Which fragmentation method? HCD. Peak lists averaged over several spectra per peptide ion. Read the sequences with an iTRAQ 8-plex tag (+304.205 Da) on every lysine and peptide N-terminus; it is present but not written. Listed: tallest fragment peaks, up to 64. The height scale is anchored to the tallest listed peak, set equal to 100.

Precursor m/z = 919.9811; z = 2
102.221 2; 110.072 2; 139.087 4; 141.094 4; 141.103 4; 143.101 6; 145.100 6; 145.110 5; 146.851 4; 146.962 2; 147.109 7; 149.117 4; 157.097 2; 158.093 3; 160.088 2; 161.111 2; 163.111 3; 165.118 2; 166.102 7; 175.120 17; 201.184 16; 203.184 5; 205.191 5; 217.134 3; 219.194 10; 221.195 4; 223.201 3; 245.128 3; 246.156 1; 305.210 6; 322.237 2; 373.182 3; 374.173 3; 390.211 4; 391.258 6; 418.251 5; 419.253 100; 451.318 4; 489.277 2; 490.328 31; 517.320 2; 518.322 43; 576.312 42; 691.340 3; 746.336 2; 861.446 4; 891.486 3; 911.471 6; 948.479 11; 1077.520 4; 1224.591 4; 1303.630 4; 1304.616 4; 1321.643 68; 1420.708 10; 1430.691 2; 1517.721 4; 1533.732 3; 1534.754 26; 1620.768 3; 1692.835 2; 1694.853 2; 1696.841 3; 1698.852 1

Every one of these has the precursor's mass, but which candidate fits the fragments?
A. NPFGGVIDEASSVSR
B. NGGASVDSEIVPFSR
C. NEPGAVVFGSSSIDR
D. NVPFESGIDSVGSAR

Option: D; peptide: NVPFESGIDSVGSAR.

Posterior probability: 0.99
Peaks accounted for: 157.10 = int. VG, 158.09 = y(1)-17, 175.12 = y(1), 217.13 = int. PF-28, 245.13 = int. PF, 246.16 = y(2), 305.21 = tag ion, 373.18 = y(4)-17, 374.17 = int. PFE, 390.21 = y(4), 391.26 = a(1), 419.25 = b(1), 489.28 = y(5), 490.33 = a(2), 518.32 = b(2), 576.31 = y(6), 691.34 = y(7), 861.45 = y(9), 891.49 = b(5), 911.47 = prec-17^2, 948.48 = y(10), 1077.52 = y(11), 1224.59 = y(12), 1303.63 = y(13)-18, 1304.62 = y(13)-17, 1321.64 = y(13), 1420.71 = y(14)